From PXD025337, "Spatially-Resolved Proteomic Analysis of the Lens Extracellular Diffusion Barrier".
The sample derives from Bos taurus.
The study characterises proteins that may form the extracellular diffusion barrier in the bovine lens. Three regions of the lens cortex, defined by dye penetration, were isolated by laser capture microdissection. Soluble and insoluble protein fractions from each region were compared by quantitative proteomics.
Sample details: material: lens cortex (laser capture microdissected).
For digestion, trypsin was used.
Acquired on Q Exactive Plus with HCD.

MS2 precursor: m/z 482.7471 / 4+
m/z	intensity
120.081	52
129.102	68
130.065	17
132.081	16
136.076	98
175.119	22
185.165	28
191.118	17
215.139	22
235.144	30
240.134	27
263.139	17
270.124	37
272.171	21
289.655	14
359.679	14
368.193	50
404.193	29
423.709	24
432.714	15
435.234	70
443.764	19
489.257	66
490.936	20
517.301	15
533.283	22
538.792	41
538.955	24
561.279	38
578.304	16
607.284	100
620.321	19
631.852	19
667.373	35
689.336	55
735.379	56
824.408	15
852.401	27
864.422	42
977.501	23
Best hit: AFRGEQYVLEKGDYPR
Chance of being right: 99%
Alternative assignments: none
Formula: C87H130N24O26 | Calculated mass: 1926.9588 Da | Backbone bonds with an ion: 10 of 15 | Measured neutral mass: 1926.959 Da | Order not shown by the fragments: A1-E5, G12-D13
Interpreted peaks: 607.284 y5, 136.076 Imm-Y, 435.234 y3, 489.257 y8++, 735.379 y6, 689.336 b6, 120.081 Imm-F, 368.193 y6++, 864.422 y7, 538.792 y9++, 561.279 b5, 235.144 internal-YV-CO, 852.401 b7, 423.709 y7-H2O++, 977.501 y8, 175.119 y1, 533.283 a5, 272.171 y2, 620.321 y10++, 263.139 internal-YV, 191.118 a2, 824.408 a7, 432.714 y7++, 359.679 y6-NH3++